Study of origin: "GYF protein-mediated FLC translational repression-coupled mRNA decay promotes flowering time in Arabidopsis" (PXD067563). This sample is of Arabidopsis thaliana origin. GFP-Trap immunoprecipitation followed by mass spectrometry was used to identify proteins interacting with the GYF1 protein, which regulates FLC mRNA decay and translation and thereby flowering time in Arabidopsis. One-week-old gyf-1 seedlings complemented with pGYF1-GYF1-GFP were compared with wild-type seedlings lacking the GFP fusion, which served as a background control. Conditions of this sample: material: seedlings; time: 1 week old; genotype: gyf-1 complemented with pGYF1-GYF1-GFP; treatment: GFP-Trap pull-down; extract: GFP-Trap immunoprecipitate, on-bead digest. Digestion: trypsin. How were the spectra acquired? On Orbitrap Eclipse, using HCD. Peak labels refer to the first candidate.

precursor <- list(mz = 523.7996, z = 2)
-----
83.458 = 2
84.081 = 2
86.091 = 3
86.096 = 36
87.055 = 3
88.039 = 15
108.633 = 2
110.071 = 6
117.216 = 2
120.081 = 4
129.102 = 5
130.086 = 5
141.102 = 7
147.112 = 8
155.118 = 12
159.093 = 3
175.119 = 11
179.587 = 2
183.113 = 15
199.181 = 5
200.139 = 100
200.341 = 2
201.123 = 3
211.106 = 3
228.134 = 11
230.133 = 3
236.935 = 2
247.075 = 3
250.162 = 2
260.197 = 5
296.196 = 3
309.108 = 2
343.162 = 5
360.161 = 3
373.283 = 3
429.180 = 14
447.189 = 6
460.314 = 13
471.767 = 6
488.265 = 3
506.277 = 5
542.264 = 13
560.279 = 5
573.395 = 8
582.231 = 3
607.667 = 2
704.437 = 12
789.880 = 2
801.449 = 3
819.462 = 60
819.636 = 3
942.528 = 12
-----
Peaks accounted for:
y(1) 147.112
y(2) 260.197
y(3) 373.283
y(4) 460.314
y(5) 573.395
y(6) 704.437
y(7) 819.462
b(2) 228.134
b(3) 343.162
y(1)-H2O 129.102
y(1)-NH3 130.086
y(7)-H2O 801.449
b(2)-NH3 211.106
a(1) 87.055
a(2) 200.139
internal IS-H2O 183.113
internal IS 201.123
internal DM 247.075
internal IDM 360.161
internal DMIS 447.189
imm. K-NH3 84.081
imm. L/I 86.096
imm. D 88.039
Rank 1: NIDMISLIK 0.99
Formula: C46H83N11O14S | Precursor mass error: +0.5 ppm | Explained intensity: 70% | Backbone bonds with an ion: 7 of 8 | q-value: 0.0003 | Protein: Nuclear transport factor 2 (NTF2) family protein (MUK11.15, Q9FMC7) | Location: 111-119 | Organism: Arabidopsis thaliana | Measured neutral mass: 1045.585 Da